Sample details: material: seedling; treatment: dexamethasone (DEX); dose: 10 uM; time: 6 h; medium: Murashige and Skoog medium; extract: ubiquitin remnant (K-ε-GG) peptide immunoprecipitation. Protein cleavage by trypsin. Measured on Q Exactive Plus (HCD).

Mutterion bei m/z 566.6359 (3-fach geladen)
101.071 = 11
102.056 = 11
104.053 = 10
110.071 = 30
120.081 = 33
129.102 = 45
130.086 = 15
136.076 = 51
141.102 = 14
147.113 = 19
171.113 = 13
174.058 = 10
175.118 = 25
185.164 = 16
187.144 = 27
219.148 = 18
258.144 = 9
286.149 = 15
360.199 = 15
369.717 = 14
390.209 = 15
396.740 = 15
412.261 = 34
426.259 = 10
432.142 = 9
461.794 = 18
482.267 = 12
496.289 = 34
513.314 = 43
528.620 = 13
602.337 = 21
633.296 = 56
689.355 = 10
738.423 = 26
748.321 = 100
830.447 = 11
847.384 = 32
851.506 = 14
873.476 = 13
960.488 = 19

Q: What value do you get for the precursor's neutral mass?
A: Evaluating 3 × (m/z − 1.00728) gives 1696.886 Da.

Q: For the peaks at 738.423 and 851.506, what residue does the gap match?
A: The observed gap, 113.083, agrees with the residue mass of leucine or isoleucine (L/I), 113.084.

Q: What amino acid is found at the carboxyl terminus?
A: R (arginine).

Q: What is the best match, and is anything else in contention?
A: REPLK(+114.04)LVDGGESQR
Assignment confidence: 99%

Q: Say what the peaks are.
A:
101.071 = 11 immonium Q
102.056 = 11 immonium E
104.053 = 10 unknown
110.071 = 30 unknown
120.081 = 33 unknown
129.102 = 45 unknown
130.086 = 15 unknown
136.076 = 51 unknown
141.102 = 14 unknown
147.113 = 19 unknown
171.113 = 13 unknown
174.058 = 10 unknown
175.118 = 25 y1
185.164 = 16 unknown
187.144 = 27 unknown
219.148 = 18 unknown
258.144 = 9 unknown
286.149 = 15 b2
360.199 = 15 unknown
369.717 = 14 b5 2+
390.209 = 15 y3
396.740 = 15 unknown
412.261 = 34 unknown
426.259 = 10 b6 2+
432.142 = 9 unknown
461.794 = 18 unknown
482.267 = 12 unknown
496.289 = 34 b4
513.314 = 43 unknown
528.620 = 13 unknown
602.337 = 21 unknown
633.296 = 56 y6
689.355 = 10 b12-H2O 2+
738.423 = 26 b5
748.321 = 100 y7
830.447 = 11 unknown
847.384 = 32 y8
851.506 = 14 b6
873.476 = 13 unknown
960.488 = 19 y9